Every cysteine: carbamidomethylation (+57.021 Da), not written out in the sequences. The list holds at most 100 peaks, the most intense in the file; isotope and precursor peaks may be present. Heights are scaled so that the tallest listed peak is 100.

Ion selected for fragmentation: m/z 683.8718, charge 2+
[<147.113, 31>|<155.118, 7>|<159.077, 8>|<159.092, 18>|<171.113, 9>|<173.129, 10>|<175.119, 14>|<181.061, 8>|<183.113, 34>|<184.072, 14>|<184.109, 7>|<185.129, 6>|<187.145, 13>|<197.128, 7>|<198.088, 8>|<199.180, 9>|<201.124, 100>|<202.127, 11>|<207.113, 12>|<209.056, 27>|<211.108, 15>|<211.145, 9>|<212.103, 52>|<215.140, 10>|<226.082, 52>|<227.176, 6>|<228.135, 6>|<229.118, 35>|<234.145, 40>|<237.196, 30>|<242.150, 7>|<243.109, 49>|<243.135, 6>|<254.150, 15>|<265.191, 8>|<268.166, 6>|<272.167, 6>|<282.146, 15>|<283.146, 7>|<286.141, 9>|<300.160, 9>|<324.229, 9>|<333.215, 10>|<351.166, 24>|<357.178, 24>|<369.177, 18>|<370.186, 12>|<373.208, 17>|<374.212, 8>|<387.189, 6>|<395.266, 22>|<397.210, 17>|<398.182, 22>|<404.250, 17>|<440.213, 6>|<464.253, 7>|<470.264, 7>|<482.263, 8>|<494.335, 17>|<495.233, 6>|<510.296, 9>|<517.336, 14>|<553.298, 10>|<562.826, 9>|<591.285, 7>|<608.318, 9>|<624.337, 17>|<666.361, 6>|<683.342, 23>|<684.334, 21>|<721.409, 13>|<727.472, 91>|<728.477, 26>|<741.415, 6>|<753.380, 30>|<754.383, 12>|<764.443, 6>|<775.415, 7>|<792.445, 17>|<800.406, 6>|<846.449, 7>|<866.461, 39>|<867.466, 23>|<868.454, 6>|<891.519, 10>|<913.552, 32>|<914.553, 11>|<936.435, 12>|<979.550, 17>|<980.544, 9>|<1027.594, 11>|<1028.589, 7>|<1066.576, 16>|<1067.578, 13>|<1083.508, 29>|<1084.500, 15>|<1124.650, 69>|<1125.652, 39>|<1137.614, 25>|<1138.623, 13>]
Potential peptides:
1. NQPNWPLLAVSK - strong
Modifications: none | Formula: C63H99N17O17 | Error: -8.4 ppm | Intensity explained: 36%
Peak labels: y1 = 147.113, y2 = 234.145, y3 = 333.215, y4 = 404.250, y5 = 517.336, y7 = 727.472, y8 = 913.552, y9 = 1027.594, y10 = 1124.650, y10 2+ = 562.826, b2 = 243.109, b2-NH3 = 226.082, internal PLL = 324.229, internal PLLA = 395.266, internal PNW = 398.182, internal PLLAV = 494.335, internal PNWP = 495.233, internal PNWPL = 608.318, internal PNWPLL = 721.409, W immonium = 159.092, y7 13C = 728.477, y8 13C = 914.553, y9 13C = 1028.589, y10 13C = 1125.652
Probably co-isolated: EVASLIENLYSK, charge 2, m/z 683.37; its peaks: b2 = 229.118, b4 = 387.189, y3 = 397.210, y4 = 510.296, y5 = 624.337, y6 = 753.380, y7 = 866.461, y8 = 979.550, y9 = 1066.576, y10 = 1137.614

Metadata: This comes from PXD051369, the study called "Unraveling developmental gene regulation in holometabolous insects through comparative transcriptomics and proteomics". Sample source (organism): Bombyx mori. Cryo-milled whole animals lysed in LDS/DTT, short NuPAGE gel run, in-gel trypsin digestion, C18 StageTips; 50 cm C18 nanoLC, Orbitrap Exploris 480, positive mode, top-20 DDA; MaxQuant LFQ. Sample details: material: whole animal; time: egg, freshly laid (white); stage: egg. The protease here was trypsin. MS instrument: Orbitrap Exploris 480 | fragmentation: HCD.